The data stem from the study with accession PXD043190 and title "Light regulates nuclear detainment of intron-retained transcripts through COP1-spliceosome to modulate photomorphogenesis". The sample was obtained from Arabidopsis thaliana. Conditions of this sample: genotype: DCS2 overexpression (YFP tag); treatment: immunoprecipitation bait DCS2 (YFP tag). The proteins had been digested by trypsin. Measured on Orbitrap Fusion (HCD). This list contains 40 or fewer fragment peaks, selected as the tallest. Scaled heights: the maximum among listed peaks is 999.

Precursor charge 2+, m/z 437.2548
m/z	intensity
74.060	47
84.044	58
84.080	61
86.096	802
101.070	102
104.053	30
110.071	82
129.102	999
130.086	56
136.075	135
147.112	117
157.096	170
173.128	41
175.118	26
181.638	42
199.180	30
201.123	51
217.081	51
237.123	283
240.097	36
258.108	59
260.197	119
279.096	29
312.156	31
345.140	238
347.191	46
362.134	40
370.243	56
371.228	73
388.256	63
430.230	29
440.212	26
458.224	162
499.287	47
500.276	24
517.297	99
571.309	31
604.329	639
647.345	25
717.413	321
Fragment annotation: 147.112: y1 +K; 260.197: y2 +I; 388.256: y3 +Q; 517.297: y4 +E; 604.329: y5 +S; 717.413: y6 +I; 157.096: b2 +GV; 130.086: y1-NH3; 370.243: y3-H2O; 371.228: y3-NH3; 499.287: y4-H2O; 500.276: y4-NH3; 129.102: a2; 173.128: internal IS-CO; 201.123: internal IS; 217.081: internal SE; 240.097: internal EQ-H2O; 258.108: internal EQ; 345.140: internal SEQ; 458.224: internal ISEQ; 84.044: E-H2O immonium; 84.080: K-NH3 immonium; 86.096: L/I immonium; 101.070: Q immonium
Proposed sequence: GVISEQIK, 99%
Modifications: none
Formula: C38H68N10O13
Intensity explained: 83%
Cleavages seen: 6 of 7
Source protein: Peptidyl-prolyl cis-trans isomerase FKBP17-2, chloroplastic (FKBP17-2, Q9LDY5)
Taxon: Arabidopsis thaliana
Observed mass: 872.495 Da
Order not shown by the fragments: G1-V2